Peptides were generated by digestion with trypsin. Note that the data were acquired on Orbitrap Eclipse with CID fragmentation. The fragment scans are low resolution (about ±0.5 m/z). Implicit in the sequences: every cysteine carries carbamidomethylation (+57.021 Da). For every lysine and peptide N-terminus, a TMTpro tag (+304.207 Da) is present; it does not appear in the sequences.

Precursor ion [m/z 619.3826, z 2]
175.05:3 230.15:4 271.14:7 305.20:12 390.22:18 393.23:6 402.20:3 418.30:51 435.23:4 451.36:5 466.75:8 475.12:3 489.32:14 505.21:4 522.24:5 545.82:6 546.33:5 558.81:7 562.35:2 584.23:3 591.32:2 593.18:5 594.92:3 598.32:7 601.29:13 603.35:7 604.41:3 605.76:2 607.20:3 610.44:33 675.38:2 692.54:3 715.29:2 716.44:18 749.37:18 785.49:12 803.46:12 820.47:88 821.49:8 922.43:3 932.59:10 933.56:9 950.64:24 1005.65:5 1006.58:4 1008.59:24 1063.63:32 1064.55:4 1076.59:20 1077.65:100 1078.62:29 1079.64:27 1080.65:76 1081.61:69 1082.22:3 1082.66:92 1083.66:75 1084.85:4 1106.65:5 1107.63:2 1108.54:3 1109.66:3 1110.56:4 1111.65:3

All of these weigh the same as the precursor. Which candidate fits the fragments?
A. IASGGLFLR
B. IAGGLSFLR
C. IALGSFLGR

Answer: B
How many b and y ions match? 10 for A, 14 for B and 7 for C.

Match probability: 99%
Matched peaks: 175.05 y1 | 271.14 y2-NH3 | 390.22 a1 | 418.30 b1 | 435.23 y3 | 489.32 b2 | 505.21 y4-NH3 | 522.24 y4 | 546.33 b3 | 603.35 b4 | 604.41 b4+i | 610.44 parent-H2O²⁺ | 675.38 y6-NH3 | 692.54 y6 | 716.44 b5 | 749.37 y7 | 785.49 b6-H2O | 803.46 b6 | 820.47 y8 | 821.49 y8+i | 932.59 b7-H2O | 950.64 b7 | 1063.63 b8 | 1064.55 b8+i